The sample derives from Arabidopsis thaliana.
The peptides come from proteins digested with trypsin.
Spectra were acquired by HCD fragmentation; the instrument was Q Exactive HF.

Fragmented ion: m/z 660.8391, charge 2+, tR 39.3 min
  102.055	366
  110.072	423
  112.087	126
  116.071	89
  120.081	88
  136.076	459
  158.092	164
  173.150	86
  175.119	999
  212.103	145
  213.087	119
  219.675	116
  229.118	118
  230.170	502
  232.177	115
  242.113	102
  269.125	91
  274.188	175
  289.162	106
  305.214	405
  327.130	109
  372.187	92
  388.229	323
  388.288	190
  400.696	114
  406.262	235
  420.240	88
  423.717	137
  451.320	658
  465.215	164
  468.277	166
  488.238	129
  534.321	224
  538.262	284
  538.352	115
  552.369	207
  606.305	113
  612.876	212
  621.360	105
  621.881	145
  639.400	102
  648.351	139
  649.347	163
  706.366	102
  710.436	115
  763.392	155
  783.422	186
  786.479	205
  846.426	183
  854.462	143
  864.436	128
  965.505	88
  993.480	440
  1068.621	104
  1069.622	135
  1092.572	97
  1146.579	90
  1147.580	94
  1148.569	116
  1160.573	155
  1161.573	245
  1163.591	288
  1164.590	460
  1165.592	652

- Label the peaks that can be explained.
  175.119  y1 +R
538.262  y4 +AYE
468.277  b1 +[TMTpro]-Y
783.422  b4 +VSE
854.462  b5 +A
1146.579  b7 +YE
158.092  y1-NH3
102.055  immonium E
112.087  immonium R-NH3
136.076  immonium Y
305.214  intact tag
1147.580  b7 isotope

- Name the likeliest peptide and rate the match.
  * [TMTpro]-YVSEAYER	0.95

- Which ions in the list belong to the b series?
  b1, b4, b5 and b7.